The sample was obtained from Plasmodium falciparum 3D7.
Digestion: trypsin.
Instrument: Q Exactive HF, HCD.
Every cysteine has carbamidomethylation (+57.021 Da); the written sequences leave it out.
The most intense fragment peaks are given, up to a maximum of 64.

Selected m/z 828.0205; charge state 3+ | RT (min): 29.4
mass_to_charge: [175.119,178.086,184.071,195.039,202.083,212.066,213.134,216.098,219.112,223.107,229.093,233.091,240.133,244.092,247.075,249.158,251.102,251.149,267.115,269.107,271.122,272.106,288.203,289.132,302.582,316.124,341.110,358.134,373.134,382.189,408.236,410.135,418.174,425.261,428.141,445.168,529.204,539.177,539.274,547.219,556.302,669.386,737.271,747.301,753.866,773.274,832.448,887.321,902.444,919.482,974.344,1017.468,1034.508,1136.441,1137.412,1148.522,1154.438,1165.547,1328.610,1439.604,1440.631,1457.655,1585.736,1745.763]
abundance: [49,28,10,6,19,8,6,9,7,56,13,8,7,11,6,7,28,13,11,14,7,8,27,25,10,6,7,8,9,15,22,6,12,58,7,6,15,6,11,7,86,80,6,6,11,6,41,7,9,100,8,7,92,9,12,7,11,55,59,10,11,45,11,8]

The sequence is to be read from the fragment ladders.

The precursor is at m/z 828.0205, its charge is 3+, and its neutral mass is 2481.040 Da.

Start at 19.018 (water plus a proton) and follow the y series from the C-terminus:
y1 175.119: +156.101 = R
y2 288.203: +113.084 = L/I
y3 425.261: +137.058 = H
y4 556.302: +131.041 = M
y5 669.386: +113.084 = L/I
y6 832.448: +163.062 = Y
y7 919.482: +87.034 = S
y8 1034.508: +115.026 = D
y9 1165.547: +131.039 = M
y10 1328.610: +163.063 = Y
y11 1457.655: +129.045 = E
y12 1585.736: +128.081 = K
y13 1745.763: +160.027 = C(+57.02)
Taking the last y ion from MH+ leaves 736.28 = an unresolved gap

b ions read from the N-terminal end; the starting point is a proton (1.007):
b2 251.102: +250.095 = maybe S + Y; order not shown
b? 737.271: +486.169 = an unresolved gap
b? 1154.438: +417.167 = an unresolved gap

What the steps support is <gap 250.095><gap 486.169>CKEYMDSYLMHLR; they leave the rest open. L stands for leucine or isoleucine, which have the same mass.

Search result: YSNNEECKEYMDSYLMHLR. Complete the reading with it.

YS accounts for the 250.095 gap (calc. 250.095).
NNEE accounts for the 486.169 gap (calc. 486.171).
Peptide mass: 2481.040 Da (calculated).

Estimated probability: 99%
Matched peaks:
y1	175.119
y2	288.203
y3	425.261
y3^2+	213.134
y4	556.302
y5	669.386
y6	832.448
y7	919.482
y8	1034.508
y9	1165.547
y10	1328.610
y11	1457.655
y12	1585.736
y13	1745.763
b2	251.102
b6	737.271
b9	1154.438
y3-NH3	408.236
y4-NH3	539.274
y9-NH3	1148.522
y11-NH3	1440.631
b2-H2O	233.091
b9-NH3	1137.412
a2	223.107
int SN-H2O	184.071
int SN	202.083
int NE-CO	216.098
int NN	229.093
int NE	244.092
int MD	247.075
int HL	251.149
int MH	269.107
int CK	289.132
int SNN	316.124
int NNE	358.134
int NEE	373.134
int LMH	382.189
int YMD	410.135
int ECK	418.174
int SNNE	445.168
int EYMD	539.177
int EECK	547.219